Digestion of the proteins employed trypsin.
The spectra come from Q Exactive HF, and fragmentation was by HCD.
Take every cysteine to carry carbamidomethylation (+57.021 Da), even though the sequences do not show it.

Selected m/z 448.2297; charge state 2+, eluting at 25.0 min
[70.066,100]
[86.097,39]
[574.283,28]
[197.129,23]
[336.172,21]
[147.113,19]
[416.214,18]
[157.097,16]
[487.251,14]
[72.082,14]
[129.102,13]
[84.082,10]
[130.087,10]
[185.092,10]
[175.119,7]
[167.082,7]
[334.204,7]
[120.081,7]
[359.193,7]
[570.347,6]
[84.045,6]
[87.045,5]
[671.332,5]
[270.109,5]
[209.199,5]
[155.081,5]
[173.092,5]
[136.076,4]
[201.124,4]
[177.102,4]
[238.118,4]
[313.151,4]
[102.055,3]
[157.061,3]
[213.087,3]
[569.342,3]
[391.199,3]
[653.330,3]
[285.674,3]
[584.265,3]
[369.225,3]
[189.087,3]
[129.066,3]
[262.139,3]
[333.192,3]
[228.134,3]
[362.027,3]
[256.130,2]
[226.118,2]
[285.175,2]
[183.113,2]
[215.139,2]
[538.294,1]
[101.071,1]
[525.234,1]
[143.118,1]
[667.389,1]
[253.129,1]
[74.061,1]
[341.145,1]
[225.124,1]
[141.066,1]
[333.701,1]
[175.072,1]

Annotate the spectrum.
70.066 imm(P); 84.045 a1; 84.082 imm(K-17); 86.097 imm(L/I); 101.071 imm(Q); 129.066 internal-AG; 129.102 y1-18; 130.087 y1-17; 147.113 y1; 155.081 internal-GP; 157.097 internal-PS-28; 167.082 internal-PS-18; 185.092 internal-PS; 197.129 a2; 213.087 internal-PD; 225.124 b2; 226.118 internal-AGP; 238.118 internal-PSA-18; 256.130 internal-PSA; 262.139 y2; 270.109 internal-GPD; 313.151 internal-PSAG; 336.172 y7^2+; 341.145 internal-AGPD; 359.193 y3; 391.199 b4-18; 416.214 y4; 487.251 y5; 525.234 internal-PSAGPD; 574.283 y6; 653.330 y7-18; 671.332 y7

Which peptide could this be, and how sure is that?
[Gln->pyro-Glu]-QLPSAGPDK [99%]

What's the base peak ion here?
The signal at m/z 70.066 is annotated imm(P): the immonium ion of proline.

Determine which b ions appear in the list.
b2.

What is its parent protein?
Golgi phosphoprotein 3 (GOLPH3L, A0ABI7ZUS8), residues 331 to 339 (not unique: other genes encoding it, 1).